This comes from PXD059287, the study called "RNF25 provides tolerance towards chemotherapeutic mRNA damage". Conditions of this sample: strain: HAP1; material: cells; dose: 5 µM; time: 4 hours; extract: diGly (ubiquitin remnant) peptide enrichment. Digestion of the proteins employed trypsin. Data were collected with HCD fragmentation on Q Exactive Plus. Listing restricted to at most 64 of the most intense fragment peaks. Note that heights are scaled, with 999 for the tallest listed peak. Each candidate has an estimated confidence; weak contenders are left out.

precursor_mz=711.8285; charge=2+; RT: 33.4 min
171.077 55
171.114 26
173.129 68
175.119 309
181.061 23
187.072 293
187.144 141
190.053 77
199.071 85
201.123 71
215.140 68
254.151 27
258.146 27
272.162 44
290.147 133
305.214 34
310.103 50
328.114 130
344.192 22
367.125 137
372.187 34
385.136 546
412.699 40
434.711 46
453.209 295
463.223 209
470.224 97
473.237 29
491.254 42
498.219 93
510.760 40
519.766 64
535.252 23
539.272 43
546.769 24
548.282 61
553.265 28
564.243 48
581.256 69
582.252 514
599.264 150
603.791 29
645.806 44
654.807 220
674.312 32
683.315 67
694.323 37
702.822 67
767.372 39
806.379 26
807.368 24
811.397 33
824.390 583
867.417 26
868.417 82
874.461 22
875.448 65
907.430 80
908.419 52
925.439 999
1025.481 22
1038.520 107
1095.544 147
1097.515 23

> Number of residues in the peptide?
11 amino acid residues.

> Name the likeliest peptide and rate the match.
  [-17.0265]-QSEGLTK[+114.0429]EYDR | 0.99

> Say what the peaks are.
{"a2": 171.077, "internal GL": 171.114, "y1": 175.119, "b2-18": 181.061, "internal EG": 187.072, "internal LT-28": 187.144, "b2": 199.071, "internal LT": 215.140, "internal GLT-18": 254.151, "internal GLT": 272.162, "y2": 290.147, "b3-18": 310.103, "b3": 328.114, "internal TK[+114.0429]": 344.192, "b4-18": 367.125, "internal K[+114.0429]E": 372.187, "b4": 385.136, "y5^2+": 412.699, "y3": 453.209, "y6^2+": 463.223, "a5": 470.224, "internal TK[+114.0429]E": 473.237, "b5": 498.219, "y7-18^2+": 510.760, "y7^2+": 519.766, "internal K[+114.0429]EY": 535.252, "y8-18^2+": 539.272, "y4-18": 564.243, "b6-18": 581.256, "y4": 582.252, "b6": 599.264, "y9-18^2+": 603.791, "prec-18^2+": 702.822, "y5-18": 806.379, "y5-17": 807.368, "y5": 824.390, "y6-18": 907.430, "y6-17": 908.419, "y6": 925.439, "y7": 1038.520, "y8": 1095.544}

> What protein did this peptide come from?
B-cell receptor-associated protein 31 (BCAP31, P51572), residues 215 to 225.

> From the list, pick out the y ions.
y1, y2, y3, y4, y5, y6, y7 and y8.

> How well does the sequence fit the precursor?
That is an error of +0.1 ppm, since the calculated m/z is 711.8284.